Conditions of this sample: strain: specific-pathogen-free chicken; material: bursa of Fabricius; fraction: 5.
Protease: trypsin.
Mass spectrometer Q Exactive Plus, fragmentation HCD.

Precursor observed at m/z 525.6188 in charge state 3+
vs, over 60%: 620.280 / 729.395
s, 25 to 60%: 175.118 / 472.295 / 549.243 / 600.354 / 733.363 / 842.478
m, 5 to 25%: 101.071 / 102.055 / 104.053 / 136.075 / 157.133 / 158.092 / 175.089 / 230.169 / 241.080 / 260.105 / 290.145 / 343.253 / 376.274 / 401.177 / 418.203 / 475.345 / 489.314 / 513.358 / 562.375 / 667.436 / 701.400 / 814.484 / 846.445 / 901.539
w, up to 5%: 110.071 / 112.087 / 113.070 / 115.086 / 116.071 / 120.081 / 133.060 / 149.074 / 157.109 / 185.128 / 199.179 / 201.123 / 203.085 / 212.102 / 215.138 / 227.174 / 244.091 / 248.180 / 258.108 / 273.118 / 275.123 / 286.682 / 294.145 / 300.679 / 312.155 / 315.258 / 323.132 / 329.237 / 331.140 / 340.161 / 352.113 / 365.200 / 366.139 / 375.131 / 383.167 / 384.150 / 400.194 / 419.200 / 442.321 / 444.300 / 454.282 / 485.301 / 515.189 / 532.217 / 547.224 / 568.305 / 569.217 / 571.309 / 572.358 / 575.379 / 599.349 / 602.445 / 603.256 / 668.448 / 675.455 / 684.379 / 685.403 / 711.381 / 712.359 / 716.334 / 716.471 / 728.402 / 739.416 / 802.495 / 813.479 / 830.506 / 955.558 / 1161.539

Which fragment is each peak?
immonium Q 101.071, immonium E 102.055, immonium M 104.053, immonium R-NH3 112.087, y1-H2O+ 157.109, int(LA-CO) 157.133, y1-NH3+ 158.092, int(AM-CO) 175.089, y1+ 175.118, int(LA) 185.128, int(LL-CO) 199.179, int(AM) 203.085, int(LL) 227.174, whole tag 230.169, int(QD) 244.091, int(EQ) 258.108, int(MQ) 260.105, y2-NH3+ 273.118, y4++ 275.123, y2+ 290.145, a1+ 315.258, int(AMQ) 331.140, b1+ 343.253, int(MQD) 375.131, y3-H2O+ 400.194, y3-NH3+ 401.177, y3+ 418.203, a2+ 444.300, b2-H2O+ 454.282, b2+ 472.295, y4-NH3+ 532.217, y4+ 549.243, a3+ 572.358, b3+ 600.354, y5-NH3+ 603.256, y5+ 620.280, a4+ 701.400, b4-H2O+ 711.381, y6-NH3+ 716.334, b4+ 729.395, y6+ 733.363, a5+ 814.484, b5+ 842.478, y7+ 846.445, b6+ 955.558

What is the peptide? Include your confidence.
(tmt)-LEQELLAMQDR (near certain, 99%)

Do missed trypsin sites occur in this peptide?
It has none.

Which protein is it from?
Synemin (Q90662), residues 243 to 253; it is shared, with other genes numbering 1.